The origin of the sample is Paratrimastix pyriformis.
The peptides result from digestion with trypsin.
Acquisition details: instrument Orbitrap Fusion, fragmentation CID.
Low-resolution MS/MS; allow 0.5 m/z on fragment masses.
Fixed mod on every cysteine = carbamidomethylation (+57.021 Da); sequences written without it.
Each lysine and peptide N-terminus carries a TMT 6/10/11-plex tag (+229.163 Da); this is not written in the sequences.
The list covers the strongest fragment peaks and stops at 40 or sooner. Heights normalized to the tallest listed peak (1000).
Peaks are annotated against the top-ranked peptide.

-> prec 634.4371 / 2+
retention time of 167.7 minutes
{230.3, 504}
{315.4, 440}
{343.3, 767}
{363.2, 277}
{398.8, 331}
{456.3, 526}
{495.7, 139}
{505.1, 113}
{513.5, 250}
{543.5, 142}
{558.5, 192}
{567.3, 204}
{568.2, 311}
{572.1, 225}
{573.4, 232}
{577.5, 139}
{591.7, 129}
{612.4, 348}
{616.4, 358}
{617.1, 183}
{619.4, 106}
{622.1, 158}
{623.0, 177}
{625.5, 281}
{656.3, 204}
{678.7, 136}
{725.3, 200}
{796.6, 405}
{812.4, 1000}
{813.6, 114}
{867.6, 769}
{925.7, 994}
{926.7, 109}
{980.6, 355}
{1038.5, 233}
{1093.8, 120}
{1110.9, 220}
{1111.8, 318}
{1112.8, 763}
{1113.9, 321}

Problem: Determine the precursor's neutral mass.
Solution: Using (m/z − 1.00728) × 2, the mass is 1266.860 Da.

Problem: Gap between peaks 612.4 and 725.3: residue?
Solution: Gap 112.9: leucine or isoleucine (L/I), residue mass 113.1.

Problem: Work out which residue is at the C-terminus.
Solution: R (arginine).

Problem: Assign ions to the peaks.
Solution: 315.4 is a(1), 343.3 is b(1), 456.3 is b(2), 513.5 is b(3), 543.5 is y(5), 612.4 is b(4), 625.5 is precursor-H2O++, 656.3 is y(6), 725.3 is b(5), 796.6 is b(6), 812.4 is y(8), 867.6 is b(7), 925.7 is y(9), 926.7 is y(9) iso1, 980.6 is b(8), 1093.8 is b(9)

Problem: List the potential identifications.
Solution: LIGVLAALIR [almost certain]